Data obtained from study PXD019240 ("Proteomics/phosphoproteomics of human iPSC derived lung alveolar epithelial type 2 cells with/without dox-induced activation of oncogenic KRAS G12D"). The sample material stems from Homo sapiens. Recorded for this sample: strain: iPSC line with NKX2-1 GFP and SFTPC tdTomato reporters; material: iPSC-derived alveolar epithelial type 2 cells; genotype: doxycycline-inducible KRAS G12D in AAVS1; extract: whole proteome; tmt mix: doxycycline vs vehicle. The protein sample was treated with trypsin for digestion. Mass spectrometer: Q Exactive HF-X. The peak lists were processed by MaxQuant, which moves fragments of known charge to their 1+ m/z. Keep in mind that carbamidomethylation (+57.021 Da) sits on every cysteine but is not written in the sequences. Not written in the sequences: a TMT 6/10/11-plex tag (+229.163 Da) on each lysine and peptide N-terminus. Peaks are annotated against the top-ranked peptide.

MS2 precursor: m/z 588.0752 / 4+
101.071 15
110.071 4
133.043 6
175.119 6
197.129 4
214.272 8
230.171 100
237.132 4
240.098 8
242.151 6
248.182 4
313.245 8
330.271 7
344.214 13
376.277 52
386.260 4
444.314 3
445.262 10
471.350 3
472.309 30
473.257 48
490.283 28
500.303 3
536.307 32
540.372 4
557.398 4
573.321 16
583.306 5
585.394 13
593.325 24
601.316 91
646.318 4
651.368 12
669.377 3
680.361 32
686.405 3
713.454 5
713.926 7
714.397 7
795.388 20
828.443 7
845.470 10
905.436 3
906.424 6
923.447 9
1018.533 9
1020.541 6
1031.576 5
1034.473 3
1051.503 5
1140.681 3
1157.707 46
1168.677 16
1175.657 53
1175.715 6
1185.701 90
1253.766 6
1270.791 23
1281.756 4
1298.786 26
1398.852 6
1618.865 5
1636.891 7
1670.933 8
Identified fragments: 376.277 y1 +K; 536.307 y2 +C; 593.325 y3 +G; 680.361 y4 +S; 795.388 y5 +D; 923.447 y6 +Q; 1051.503 y7 +Q; 344.214 b2 +GG; 473.257 b3 +E; 601.316 b4 +Q; 714.397 b5 +I; 828.443 b6 +N; 1185.701 b7 +K; 1298.786 b8 +I; 713.926 b9(2+) +Q; 905.436 y6-H2O; 906.424 y6-NH3; 1034.473 y7-NH3; 1618.865 y10-NH3; 583.306 b4-H2O; 1168.677 b7-NH3; 1281.756 b8-NH3; 445.262 a3; 573.321 a4; 686.405 a5; 1157.707 a7; 1270.791 a8; 242.151 internal-QI; 444.314 internal-NK-CO; 471.350 internal-KI; 472.309 internal-NK; 585.394 internal-INK; 713.454 internal-QINK; 101.071 imm. Q; 133.043 imm. C(cam); 230.171 tag ion
Top candidate: GGEQINKIQQDSGCK, probability 99%
PTMs: only the fixed ones; Calculated mass: 2348.2727 Da; Share of listed intensity explained: 77%; Cleavages seen: 13 of 14; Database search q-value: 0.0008; Protein: Far upstream element-binding protein 2 (KHSRP, Q92945); Taxon: Homo sapiens